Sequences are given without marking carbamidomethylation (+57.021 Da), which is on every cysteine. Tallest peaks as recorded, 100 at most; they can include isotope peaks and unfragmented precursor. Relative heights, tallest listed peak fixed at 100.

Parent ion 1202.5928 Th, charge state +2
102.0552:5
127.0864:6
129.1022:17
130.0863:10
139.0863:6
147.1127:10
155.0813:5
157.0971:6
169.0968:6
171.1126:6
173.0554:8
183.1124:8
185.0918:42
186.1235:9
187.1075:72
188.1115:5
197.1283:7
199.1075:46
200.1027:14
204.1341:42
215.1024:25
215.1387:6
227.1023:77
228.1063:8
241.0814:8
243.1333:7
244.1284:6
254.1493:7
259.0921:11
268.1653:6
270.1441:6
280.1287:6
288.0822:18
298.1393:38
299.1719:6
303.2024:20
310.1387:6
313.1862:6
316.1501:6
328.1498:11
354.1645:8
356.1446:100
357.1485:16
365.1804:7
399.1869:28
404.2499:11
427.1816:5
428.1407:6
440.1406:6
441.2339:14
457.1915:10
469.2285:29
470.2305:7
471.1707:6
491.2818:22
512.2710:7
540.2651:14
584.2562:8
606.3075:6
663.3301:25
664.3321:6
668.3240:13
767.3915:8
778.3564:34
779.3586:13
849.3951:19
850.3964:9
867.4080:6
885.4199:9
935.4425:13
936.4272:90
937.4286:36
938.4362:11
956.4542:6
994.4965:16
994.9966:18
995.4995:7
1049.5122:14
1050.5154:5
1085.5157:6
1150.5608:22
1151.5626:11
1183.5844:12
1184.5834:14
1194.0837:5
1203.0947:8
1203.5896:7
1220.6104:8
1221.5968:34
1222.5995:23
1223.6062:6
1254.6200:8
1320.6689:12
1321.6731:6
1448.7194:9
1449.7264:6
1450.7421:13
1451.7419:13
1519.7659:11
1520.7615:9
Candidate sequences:
  DVTTPEEIAQVATISAN(deam)GDSTVGK - 0.99
Molecular formula: C100H166N26O42
Precursor mass error: +2.4 ppm
Cleavages seen: 19 of 23
Precursor neutral mass: 2403.171 Da
Stretches of unproven order: D1-V2, P5-I8
Labelled peaks:
E immonium: 102.0552
y1-H2O: 129.1022
y1-NH3: 130.0863
y1: 147.1127
int VG: 157.0971
int VA: 171.1126
int N(deam)G: 173.0554
y2-H2O: 186.1235
a2: 187.1075
a2 M+1: 188.1115
int TI-H2O: 197.1283
int TP: 199.1075
int AQ: 200.1027
y2: 204.1341
b2: 215.1024
int TI: 215.1387
int PE: 227.1023
int PE M+1: 228.1063
int EE-H2O: 241.0814
int EI: 243.1333
int EE: 259.0921
int N(deam)GD: 288.0822
b3-H2O: 298.1393
int AQV: 299.1719
y3: 303.2024
int TPE-H2O: 310.1387
int IAQ: 313.1862
b3: 316.1501
int TPE: 328.1498
int PEE: 356.1446
int PEE M+1: 357.1485
b4-H2O: 399.1869
y4: 404.2499
int TPEE: 457.1915
int PEEI: 469.2285
int PEEI M+1: 470.2305
y5: 491.2818
int PEEIA: 540.2651
y6: 606.3075
y7: 663.3301
y7 M+1: 664.3321
int PEEIAQ: 668.3240
y8: 778.3564
y8 M+1: 779.3586
y9: 849.3951
y9 M+1: 850.3964
b8-H2O: 867.4080
b8: 885.4199
y10: 936.4272
y10 M+1: 937.4286
y10 M+2: 938.4362
b9: 956.4542
y20++: 994.4965
y20++ M+1: 994.9966
y20++ M+2: 995.4995
y11: 1049.5122
y11 M+1: 1050.5154
y12: 1150.5608
y12 M+1: 1151.5626
b11: 1183.5844
b11 M+1: 1184.5834
y13: 1221.5968
y13 M+1: 1222.5995
y13 M+2: 1223.6062
b12: 1254.6200
y14: 1320.6689
y14 M+1: 1321.6731
y15: 1448.7194
y15 M+1: 1449.7264
b14-H2O: 1450.7421
b14-H2O M+1: 1451.7419
y16: 1519.7659
y16 M+1: 1520.7615

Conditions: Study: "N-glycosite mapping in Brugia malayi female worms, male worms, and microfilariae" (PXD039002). Source species: Brugia malayi. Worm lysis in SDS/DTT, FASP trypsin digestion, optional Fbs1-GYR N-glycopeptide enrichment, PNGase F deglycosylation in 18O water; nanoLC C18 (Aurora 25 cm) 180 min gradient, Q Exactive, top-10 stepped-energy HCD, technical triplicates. Experimental condition: material: microfilariae; time: microfilariae; treatment: PNGase F deglycosylation in 18O water; extract: total tryptic peptides (no enrichment). The proteins underwent trypsin digestion. MS instrument: Q Exactive | fragmentation: HCD.